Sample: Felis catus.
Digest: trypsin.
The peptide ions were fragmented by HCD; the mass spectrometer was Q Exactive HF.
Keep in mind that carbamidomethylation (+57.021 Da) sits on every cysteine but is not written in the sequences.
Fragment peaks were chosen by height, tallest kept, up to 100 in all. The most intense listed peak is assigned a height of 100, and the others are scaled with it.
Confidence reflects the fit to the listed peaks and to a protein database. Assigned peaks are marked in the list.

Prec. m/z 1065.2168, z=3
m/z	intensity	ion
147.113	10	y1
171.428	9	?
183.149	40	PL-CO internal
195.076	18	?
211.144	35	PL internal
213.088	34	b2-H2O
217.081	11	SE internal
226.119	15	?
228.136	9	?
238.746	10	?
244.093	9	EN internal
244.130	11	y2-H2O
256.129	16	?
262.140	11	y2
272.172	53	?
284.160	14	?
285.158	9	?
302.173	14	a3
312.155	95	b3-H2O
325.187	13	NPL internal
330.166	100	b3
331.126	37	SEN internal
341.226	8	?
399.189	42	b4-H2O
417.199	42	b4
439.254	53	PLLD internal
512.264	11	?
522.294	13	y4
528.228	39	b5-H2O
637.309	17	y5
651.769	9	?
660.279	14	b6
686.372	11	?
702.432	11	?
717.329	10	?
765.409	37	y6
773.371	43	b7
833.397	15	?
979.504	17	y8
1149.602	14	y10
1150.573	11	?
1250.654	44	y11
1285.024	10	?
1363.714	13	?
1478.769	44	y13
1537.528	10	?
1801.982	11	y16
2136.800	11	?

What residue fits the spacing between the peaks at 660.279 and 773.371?
Gap 113.092: leucine or isoleucine (L/I), residue mass 113.084.

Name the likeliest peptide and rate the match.
[+42.0106]-TSVSENILFGMGNPLLDITAVVDKDFLDK
Confidence: 99%

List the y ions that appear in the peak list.
y1, y2, y4, y5, y6, y8, y10, y11, y13 and y16.

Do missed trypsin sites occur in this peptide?
Missed cleavages: 1; C-terminal to K24.